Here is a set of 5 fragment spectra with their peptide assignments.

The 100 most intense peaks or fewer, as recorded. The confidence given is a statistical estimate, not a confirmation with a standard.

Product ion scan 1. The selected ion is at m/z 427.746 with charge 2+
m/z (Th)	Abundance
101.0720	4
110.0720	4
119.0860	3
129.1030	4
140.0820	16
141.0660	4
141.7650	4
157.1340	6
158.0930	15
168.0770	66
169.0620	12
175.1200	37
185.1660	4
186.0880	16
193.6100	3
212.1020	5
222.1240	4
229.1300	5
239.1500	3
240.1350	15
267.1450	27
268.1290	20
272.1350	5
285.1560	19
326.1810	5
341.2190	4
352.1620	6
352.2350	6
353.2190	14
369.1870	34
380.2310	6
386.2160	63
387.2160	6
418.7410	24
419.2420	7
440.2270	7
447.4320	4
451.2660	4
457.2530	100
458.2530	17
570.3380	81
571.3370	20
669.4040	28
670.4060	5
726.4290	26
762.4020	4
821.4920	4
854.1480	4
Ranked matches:
  QGVIAPNR: 99%
Bonds covered: 6 of 7; Taxon: Neurospora crassa; Measured neutral mass: 853.477 Da
Assignments:
a1 101.0720
a2 158.0930
b2-H2O 168.0770
b2-NH3 169.0620
y1 175.1200
b2 186.0880
int. PN 212.1020
y4^2 229.1300
b3-H2O 267.1450
b3-NH3 268.1290
y2-NH3 272.1350
b3 285.1560
int. GVIA 341.2190
y3-NH3 369.1870
b4-H2O 380.2310
y3 386.2160
y3 isotope 387.2160
parent-H2O^2 418.7410
parent-H2O^2 isotope 419.2420
y4-NH3 440.2270
b5-H2O 451.2660
y4 457.2530
y4 isotope 458.2530
y5 570.3380
y5 isotope 571.3370
y6 669.4040
y6 isotope 670.4060
y7 726.4290

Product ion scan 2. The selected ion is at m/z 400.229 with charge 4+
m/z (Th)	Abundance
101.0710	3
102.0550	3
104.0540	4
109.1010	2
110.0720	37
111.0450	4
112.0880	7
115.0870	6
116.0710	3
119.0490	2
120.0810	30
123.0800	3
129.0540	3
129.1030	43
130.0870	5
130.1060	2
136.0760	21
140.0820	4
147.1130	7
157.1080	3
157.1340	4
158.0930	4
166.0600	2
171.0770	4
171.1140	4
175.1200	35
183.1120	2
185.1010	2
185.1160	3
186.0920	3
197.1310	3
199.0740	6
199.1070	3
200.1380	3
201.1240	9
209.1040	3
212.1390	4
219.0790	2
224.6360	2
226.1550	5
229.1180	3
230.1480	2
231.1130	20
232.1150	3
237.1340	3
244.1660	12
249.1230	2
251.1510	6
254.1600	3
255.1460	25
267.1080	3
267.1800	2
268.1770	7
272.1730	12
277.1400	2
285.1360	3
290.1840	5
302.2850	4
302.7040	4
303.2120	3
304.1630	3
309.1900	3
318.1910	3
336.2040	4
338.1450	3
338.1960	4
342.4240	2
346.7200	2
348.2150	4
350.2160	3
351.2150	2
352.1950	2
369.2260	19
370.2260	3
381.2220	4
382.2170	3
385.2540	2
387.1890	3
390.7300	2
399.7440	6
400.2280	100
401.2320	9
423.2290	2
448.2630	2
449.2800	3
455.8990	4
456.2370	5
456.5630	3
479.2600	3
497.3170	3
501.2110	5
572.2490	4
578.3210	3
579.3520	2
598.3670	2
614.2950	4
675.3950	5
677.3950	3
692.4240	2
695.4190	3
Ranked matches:
  KRPT(+79.97)LNIPTKPPR: 99%
Bonds covered: 6 of 12; Taxon: Neurospora crassa; Measured neutral mass: 1596.887 Da
Assignments:
imm(R-NH3) 112.0880
y1-H2O 157.1080
y1-NH3 158.0930
y1 175.1200
y3^2 185.1160
y2-H2O 254.1600
y2-NH3 255.1460
b2-NH3 268.1770
y2 272.1730
b6-H3PO4^2 346.7200
y6^2 348.2150
y3-H2O 351.2150
y3-NH3 352.1950
y3 369.2260
y3 isotope 370.2260
b6-NH3^2 387.1890
parent^4 400.2280
y4 497.3170
y5 598.3670
b6-H3PO4 692.4240
y6 695.4190

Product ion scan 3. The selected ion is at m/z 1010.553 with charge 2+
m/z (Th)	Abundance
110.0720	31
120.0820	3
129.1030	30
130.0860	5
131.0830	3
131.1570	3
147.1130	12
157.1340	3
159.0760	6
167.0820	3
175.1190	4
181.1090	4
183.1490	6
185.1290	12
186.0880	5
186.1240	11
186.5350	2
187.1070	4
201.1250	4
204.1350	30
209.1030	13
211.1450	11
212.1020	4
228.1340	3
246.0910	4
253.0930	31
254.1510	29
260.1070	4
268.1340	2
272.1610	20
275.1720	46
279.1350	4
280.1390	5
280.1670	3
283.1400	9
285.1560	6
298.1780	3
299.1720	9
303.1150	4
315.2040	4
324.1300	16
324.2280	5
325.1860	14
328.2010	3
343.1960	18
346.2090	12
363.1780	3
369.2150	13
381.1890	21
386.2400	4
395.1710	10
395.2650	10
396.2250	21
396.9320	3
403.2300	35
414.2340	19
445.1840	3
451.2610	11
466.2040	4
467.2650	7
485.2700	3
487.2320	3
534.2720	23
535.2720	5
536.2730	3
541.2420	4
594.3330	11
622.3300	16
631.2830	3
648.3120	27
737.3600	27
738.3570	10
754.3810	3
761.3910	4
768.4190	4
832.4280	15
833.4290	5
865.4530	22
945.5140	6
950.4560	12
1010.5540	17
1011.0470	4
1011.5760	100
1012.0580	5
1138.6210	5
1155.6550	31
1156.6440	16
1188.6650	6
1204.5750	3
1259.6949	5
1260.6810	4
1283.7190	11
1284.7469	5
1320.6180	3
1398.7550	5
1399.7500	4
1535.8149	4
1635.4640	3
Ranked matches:
  ASLAAAHDKPLIALNMGAAGK: 99%
Bonds covered: 18 of 20; Taxon: Neurospora crassa; Measured neutral mass: 2019.091 Da
Assignments:
imm(H) 110.0720
y1-H2O 129.1030
y1-NH3 130.0860
a2 131.0830
y1 147.1130
int. LA-CO 157.1340
b2 159.0760
int. AH-CO 181.1090
int. PL-CO 183.1490
int. LA 185.1290
y2-H2O 186.1240
y2-NH3 187.1070
int. SL 201.1250
y2 204.1350
int. AH 209.1030
int. PL 211.1450
int. LN 228.1340
int. NM 246.0910
int. HD 253.0930
b3-H2O 254.1510
int. MGA 260.1070
b3 272.1610
y3 275.1720
int. AAH 280.1390
int. ALN 299.1720
a4 315.2040
int. AHD 324.1300
int. PLI 324.2280
b4-H2O 325.1860
b4 343.1960
y4 346.2090
int. HDK 381.1890
a5 386.2400
int. PLIA 395.2650
b5-H2O 396.2250
y5 403.2300
b5 414.2340
b6-H2O 467.2650
b6 485.2700
y6 534.2720
y6 isotope 535.2720
y6 2nd isotope 536.2730
a7 594.3330
b7 622.3300
y7-NH3 631.2830
y7 648.3120
b8 737.3600
b8 isotope 738.3570
y8 761.3910
y15^2 768.4190
y9 832.4280
y9 isotope 833.4290
b9 865.4530
y10 945.5140
parent^2 1010.5540
parent^2 isotope 1011.0470
y12-NH3 1138.6210
y12 1155.6550
b12 1188.6650
b13 1259.6949
y14 1398.7550
y14 isotope 1399.7500
y15 1535.8149

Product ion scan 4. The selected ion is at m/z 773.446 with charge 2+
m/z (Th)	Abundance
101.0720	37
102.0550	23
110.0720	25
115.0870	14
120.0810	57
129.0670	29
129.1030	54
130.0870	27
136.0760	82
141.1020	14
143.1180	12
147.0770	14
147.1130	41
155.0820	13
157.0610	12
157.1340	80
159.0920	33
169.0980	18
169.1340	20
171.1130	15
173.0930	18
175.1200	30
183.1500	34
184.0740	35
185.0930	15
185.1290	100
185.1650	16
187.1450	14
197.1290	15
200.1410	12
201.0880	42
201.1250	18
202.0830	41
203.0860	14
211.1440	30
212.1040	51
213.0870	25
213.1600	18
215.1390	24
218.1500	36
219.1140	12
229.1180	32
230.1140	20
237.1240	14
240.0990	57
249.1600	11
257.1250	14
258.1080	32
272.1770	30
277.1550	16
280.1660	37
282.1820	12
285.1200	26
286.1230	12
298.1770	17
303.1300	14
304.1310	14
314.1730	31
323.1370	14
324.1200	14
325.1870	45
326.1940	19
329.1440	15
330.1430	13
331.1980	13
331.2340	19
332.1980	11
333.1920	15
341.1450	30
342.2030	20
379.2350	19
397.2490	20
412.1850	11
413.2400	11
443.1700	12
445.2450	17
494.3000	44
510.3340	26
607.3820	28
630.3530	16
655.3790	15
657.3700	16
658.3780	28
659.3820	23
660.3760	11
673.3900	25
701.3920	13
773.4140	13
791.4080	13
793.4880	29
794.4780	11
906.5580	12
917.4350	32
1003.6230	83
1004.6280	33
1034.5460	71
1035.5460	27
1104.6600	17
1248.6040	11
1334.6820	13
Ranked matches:
  LAEQTPLSVLYLAK: 99%
Bonds covered: 11 of 13; Taxon: Neurospora crassa; Measured neutral mass: 1544.877 Da
Assignments:
imm(Q) 101.0720
imm(E) 102.0550
y1-H2O 129.1030
y1-NH3 130.0870
imm(Y) 136.0760
y1 147.1130
a2 157.1340
b2 185.1290
y2-H2O 200.1410
y2-NH3 201.1250
y2 218.1500
int. PLS-H2O 280.1660
int. PLS 298.1770
b3 314.1730
int. AEQ 329.1440
y3 331.2340
y7^2 397.2490
y4 494.3000
y5 607.3820
int. PLSVLY 673.3900
y7 793.4880
y8 906.5580
y9 1003.6230
y9 isotope 1004.6280
y10 1104.6600

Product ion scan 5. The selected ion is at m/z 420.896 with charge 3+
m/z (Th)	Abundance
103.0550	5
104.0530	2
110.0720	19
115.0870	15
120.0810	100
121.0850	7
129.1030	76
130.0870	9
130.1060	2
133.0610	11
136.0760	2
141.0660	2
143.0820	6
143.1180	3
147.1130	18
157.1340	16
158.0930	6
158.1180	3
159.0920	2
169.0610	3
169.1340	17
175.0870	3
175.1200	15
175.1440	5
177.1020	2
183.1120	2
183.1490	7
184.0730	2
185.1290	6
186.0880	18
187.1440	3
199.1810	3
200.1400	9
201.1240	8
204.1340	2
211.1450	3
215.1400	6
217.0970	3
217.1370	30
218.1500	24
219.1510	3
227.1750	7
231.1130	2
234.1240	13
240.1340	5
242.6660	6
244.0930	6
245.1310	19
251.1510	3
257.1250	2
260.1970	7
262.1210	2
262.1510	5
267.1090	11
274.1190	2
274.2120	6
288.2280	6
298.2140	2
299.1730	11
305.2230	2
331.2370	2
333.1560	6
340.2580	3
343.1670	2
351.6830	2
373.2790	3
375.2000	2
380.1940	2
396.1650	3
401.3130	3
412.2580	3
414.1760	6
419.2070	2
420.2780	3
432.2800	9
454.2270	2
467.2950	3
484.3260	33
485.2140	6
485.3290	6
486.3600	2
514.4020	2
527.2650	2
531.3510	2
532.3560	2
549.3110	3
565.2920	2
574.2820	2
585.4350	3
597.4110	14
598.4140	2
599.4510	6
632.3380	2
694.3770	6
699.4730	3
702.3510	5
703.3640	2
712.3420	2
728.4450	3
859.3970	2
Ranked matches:
  LANFIHEFAKA: 98%
Bonds covered: 5 of 10; Taxon: Neurospora crassa; Measured neutral mass: 1259.666 Da
Assignments:
imm(H) 110.0720
imm(F) 120.0810
imm(F) isotope 121.0850
a2 157.1340
b2 185.1290
y2-H2O 200.1400
y2-NH3 201.1240
y2 218.1500
y2 isotope 219.1510
b3 299.1730
int. ANF 333.1560
y6-NH3^2 343.1670
y6^2 351.6830
int. IHE 380.1940
int. HEF-H2O 396.1650
int. HEF 414.1760
int. HEFA 485.2140
int. FIHE 527.2650
y5 565.2920
y6 702.3510

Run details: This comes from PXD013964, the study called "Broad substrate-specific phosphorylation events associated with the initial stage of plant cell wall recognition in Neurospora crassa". The sample was obtained from Neurospora crassa. The protease used was trypsin. The instrument was Q Exactive.